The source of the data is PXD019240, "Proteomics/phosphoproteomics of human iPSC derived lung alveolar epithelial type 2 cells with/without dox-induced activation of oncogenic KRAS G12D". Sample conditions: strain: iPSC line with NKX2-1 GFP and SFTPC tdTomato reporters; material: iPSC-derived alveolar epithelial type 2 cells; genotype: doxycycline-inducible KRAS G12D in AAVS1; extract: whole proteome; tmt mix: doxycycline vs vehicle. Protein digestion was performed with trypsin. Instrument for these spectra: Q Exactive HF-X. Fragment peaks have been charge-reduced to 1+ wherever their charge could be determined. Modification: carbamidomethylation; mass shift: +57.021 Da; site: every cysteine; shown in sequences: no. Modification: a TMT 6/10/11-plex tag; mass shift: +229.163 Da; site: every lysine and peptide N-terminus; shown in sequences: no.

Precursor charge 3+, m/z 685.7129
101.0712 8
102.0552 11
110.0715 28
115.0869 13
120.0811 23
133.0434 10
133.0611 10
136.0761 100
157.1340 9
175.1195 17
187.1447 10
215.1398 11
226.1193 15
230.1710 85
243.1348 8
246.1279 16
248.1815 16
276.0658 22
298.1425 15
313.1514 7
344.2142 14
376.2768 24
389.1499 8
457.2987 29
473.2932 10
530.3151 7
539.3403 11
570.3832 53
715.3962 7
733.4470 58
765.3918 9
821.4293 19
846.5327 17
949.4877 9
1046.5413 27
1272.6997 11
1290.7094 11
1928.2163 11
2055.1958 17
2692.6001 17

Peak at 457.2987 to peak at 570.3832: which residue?
It works out to 113.0845, which fits leucine or isoleucine (L/I) (residue mass 113.0841).

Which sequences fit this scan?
{"NLLYIYPQSLNFANR": "99%"}

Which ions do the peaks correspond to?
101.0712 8 imm(Q)
102.0552 11 ?
110.0715 28 ?
115.0869 13 ?
120.0811 23 imm(F)
133.0434 10 ?
133.0611 10 ?
136.0761 100 imm(Y)
157.1340 9 ?
175.1195 17 y1+
187.1447 10 ?
215.1398 11 ?
226.1193 15 int(PQ)
230.1710 85 cleaved tag
243.1348 8 ?
246.1279 16 ?
248.1815 16 ?
276.0658 22 ?
298.1425 15 ?
313.1514 7 int(PQS)
344.2142 14 b1+
376.2768 24 ?
389.1499 8 ?
457.2987 29 b2+
473.2932 10 ?
530.3151 7 ?
539.3403 11 ?
570.3832 53 b3+
715.3962 7 ?
733.4470 58 b4+
765.3918 9 ?
821.4293 19 y7+
846.5327 17 b5+
949.4877 9 y8+
1046.5413 27 y9+
1272.6997 11 ?
1290.7094 11 ?
1928.2163 11 ?
2055.1958 17 ?
2692.6001 17 ?

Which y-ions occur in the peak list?
y1, y7, y8 and y9.

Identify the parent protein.
Dedicator of cytokinesis protein 7 (DOCK7, Q96N67), residues 562 to 576.

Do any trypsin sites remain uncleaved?
Count: 0.

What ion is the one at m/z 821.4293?
m/z: 821.4293 | Ion: y7+ | Description: the last 7 residues (SLNFANR), charge 1+